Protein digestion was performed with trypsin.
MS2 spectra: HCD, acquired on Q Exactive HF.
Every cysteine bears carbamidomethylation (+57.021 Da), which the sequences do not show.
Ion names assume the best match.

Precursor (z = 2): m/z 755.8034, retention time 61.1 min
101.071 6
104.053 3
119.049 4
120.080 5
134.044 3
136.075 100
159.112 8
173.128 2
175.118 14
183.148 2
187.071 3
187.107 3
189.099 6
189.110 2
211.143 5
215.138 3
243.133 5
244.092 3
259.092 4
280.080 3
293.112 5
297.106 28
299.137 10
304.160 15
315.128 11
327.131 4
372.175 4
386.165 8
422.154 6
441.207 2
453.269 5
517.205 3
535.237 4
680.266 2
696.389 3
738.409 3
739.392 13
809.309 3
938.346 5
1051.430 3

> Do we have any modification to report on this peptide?
No, none.

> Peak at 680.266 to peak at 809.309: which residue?
The two peaks differ by 129.043; this matches glutamate (E), residue mass 129.043.

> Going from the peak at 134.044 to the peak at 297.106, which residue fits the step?
A gap of 163.062 fits tyrosine (Y), residue mass 163.063.

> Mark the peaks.
136.075	immonium Y
297.106	y(2)
315.128	b(3)
299.137	int. YY-28
386.165	b(4)
422.154	int. YEE
101.071	immonium Q
293.112	int. YE
938.346	b(8)
243.133	int. EL
327.131	int. YY
535.237	int. YEEL
372.175	int. EEL
259.092	int. EE
187.071	b(2)
1051.430	b(9)
244.092	int. DQ
809.309	b(7)
517.205	b(5)
215.138	int. EL-28
134.044	y(1)
104.053	immonium M
680.266	b(6)

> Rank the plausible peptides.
{"ADQAMYEELYYD": 0.99}

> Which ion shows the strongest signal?
The identity of the m/z 136.075 peak is immonium Y: the immonium ion of tyrosine.

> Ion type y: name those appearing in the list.
y1 and y2.